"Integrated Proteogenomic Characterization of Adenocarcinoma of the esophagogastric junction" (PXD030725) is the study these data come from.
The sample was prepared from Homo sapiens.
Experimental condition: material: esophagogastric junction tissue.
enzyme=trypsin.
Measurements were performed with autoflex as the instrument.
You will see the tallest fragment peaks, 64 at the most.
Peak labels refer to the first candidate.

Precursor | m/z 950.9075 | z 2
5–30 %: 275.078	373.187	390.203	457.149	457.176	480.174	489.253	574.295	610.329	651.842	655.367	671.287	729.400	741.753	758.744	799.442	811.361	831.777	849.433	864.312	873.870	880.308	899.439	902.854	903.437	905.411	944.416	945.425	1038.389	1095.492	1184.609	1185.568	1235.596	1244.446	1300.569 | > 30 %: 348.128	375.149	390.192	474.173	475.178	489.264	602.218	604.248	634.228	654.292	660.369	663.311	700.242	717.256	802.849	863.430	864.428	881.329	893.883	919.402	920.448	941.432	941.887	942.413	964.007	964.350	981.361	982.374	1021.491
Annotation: {"y10": 920.448, "y5": 489.264, "b9-NH3": 964.350, "y11": 1021.491, "b9": 981.361, "y9": 863.430, "b7": 717.256, "y4": 390.192, "y17++": 893.883, "b5": 474.173, "b3": 275.078, "b5-NH3": 457.149, "b10": 1038.389}
Suggested sequence: GGC(+57.02)QAQDYTGGM(+15.99)GIVN(+0.98)GAK
Est. probability: 75%
Other contenders: none
Neutral mass: 1899.800 Da